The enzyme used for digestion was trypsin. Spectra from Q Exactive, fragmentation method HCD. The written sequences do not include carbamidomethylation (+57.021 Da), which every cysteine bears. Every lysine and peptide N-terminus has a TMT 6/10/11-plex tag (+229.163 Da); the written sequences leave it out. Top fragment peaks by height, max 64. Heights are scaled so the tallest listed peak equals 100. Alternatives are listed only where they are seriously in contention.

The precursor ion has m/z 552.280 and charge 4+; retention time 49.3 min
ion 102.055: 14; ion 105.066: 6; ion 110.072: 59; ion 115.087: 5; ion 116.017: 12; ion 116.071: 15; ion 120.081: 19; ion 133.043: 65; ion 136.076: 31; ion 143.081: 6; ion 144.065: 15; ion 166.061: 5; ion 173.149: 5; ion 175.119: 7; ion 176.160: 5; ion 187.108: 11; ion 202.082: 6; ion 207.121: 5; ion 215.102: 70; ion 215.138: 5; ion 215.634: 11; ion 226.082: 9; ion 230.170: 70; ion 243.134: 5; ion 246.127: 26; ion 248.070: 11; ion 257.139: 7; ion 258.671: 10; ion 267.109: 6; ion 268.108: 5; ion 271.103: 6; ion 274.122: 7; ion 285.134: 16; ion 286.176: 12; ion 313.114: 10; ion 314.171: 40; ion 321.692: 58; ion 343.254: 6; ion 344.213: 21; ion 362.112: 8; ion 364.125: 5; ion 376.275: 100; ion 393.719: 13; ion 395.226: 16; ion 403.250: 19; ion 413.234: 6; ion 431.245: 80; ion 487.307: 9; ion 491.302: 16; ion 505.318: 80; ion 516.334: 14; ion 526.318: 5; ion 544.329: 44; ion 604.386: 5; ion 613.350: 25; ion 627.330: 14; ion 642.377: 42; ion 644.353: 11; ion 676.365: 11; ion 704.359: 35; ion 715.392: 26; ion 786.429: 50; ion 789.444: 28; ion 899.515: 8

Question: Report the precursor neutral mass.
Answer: M = (m/z − 1.00728) × 4 = 2205.091 Da.

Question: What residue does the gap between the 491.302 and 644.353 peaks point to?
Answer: The step is 153.051; histidine (H) with oxidation has residue mass 153.054 and matches it.

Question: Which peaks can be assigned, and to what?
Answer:
- 376.275: y1
- 491.302: y2
- 644.353: y3
- 715.392: y4
- 786.429: y5
- 393.719: y5²⁺
- 899.515: y6
- 344.213: b1
- 431.245: b2
- 544.329: b3
- 704.359: b4
- 627.330: y3-NH3
- 314.171: y3-NH3²⁺
- 413.234: b2-H2O
- 526.318: b3-H2O
- 403.250: a2
- 516.334: a3
- 676.365: a4
- 115.087: int. AA-CO
- 143.081: int. AA
- 202.082: int. NS
- 215.138: int. IE-CO
- 243.134: int. IE
- 246.127: int. LC-CO
- 248.070: int. SC
- 274.122: int. LC
- 362.112: int. NSC
- 102.055: imm(E)
- 110.072: imm(H)
- 133.043: imm(C(cam))
- 230.170: intact tag

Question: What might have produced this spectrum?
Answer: NSLCIENSCIAAH(ox)DK 0.90

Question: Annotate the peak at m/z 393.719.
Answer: That's y5²⁺ at m/z 393.719, in other words the last 5 residues (AAHDK), charge 2+.

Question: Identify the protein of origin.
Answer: Transforming growth factor-beta-induced protein ig-h3 (TGFBI, Q15582), residues 470 to 484.

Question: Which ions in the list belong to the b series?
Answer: b1, b2, b3 and b4.

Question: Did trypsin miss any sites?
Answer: No missed cleavages.